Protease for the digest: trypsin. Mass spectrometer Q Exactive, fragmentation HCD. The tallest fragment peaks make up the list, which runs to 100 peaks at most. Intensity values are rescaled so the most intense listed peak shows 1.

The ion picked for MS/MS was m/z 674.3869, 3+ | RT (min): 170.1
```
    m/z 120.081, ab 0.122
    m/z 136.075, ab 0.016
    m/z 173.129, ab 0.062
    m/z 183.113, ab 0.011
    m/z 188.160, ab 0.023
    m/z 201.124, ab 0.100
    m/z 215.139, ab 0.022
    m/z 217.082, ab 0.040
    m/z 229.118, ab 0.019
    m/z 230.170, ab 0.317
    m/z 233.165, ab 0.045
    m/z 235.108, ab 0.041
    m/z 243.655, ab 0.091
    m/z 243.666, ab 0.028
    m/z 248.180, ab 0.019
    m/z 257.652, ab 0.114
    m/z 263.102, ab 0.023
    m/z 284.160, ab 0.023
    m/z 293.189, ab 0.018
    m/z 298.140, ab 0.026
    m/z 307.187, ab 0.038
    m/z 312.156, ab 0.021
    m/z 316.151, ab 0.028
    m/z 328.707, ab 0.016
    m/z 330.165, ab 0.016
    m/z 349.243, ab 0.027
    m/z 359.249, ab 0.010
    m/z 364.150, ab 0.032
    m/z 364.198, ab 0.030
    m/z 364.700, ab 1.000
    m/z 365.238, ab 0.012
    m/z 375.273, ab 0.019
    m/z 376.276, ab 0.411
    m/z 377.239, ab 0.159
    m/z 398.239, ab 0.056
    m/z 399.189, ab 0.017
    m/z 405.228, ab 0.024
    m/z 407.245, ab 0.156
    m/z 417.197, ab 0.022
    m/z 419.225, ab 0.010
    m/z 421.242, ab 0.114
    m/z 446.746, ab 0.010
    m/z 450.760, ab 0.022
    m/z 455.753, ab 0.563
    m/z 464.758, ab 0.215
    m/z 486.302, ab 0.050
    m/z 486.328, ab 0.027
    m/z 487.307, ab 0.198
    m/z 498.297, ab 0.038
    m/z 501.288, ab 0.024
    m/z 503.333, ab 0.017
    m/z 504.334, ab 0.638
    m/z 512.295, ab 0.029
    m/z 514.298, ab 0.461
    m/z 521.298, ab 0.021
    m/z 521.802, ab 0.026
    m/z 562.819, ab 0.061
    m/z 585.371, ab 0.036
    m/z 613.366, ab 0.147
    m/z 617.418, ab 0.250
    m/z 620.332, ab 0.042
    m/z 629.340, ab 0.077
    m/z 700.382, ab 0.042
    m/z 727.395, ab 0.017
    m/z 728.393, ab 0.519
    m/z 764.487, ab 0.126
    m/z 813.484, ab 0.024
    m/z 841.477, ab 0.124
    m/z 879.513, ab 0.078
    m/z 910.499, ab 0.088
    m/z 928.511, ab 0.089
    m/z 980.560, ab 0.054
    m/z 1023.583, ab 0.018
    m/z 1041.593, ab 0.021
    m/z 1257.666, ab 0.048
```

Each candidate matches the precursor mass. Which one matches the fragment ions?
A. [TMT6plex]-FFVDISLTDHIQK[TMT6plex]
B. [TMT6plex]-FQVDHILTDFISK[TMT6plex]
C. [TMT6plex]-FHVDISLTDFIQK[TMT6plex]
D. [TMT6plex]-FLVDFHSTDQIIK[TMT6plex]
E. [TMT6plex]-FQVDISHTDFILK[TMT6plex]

Answer: C

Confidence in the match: firm, 99%
Annotated peaks: 120.081: imm(F), 173.129: internal IS-CO, 183.113: internal IS-H2O, 201.124: internal IS, 215.139: internal LT, 217.082: internal TD, 229.118: internal DI, 230.170: cleaved tag, 235.108: internal DF-CO, 257.652: b2++, 263.102: internal DF, 298.140: internal DIS-H2O, 307.187: b3++, 312.156: internal LTD-H2O, 316.151: internal DIS, 330.165: internal LTD, 349.243: a1+, 359.249: y1-NH3+, 364.150: internal TDF, 364.700: b4++, 376.276: y1+, 377.239: b1+, 417.197: internal SLTD, 421.242: b5++, 455.753: b6-H2O++, 464.758: b6++, 486.302: a2+, 487.307: y2-NH3+, 504.334: y2+, 512.295: b7-H2O++, 514.298: b2+, 521.298: b7++, 521.802: b7++ 13C, 562.819: b8-H2O++, 585.371: a3+, 613.366: b3+, 617.418: y3+, 620.332: b9-H2O++, 629.340: b9++, 728.393: b4+, 764.487: y4+, 813.484: a5+, 841.477: b5+, 879.513: y5+, 910.499: b6-H2O+, 928.511: b6+, 980.560: y6+, 1023.583: b7-H2O+, 1041.593: b7+, 1257.666: b9+